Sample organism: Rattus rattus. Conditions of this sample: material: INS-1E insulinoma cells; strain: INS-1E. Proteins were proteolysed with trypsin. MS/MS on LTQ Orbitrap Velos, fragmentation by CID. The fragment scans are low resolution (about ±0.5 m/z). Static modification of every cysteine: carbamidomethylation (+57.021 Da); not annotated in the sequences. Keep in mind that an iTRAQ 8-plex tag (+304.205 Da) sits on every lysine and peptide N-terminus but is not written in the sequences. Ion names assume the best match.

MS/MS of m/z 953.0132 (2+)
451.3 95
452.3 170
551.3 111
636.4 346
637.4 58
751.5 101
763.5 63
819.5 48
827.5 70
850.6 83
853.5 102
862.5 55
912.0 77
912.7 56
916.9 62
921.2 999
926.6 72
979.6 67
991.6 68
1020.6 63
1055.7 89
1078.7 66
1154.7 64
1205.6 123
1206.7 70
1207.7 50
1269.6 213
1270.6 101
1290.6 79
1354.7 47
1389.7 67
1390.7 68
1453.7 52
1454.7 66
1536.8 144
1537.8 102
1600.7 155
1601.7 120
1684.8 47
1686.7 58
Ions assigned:
ion	m/z
y1	451.3
b1	452.3
b2	551.3
y3	636.4
y3 13C	637.4
y4	751.5
b4	827.5
y5	850.6
b5	926.6
y6	979.6
b6	1055.7
y7	1078.7
b7	1154.7
b8	1269.6
b8 13C	1270.6
y9	1354.7
y10	1453.7
b10	1454.7
Candidate sequences:
#1 FVM[Oxidation]EVEVDGQK, 99%
Formula: C70[13C]14H137N19[15N]2O26S
Error: -3.0 ppm
Intensity explained: 41%
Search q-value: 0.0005
Precursor neutral mass: 1904.012 Da
Order not fixed by the main ion series: M3-E4, G9-Q10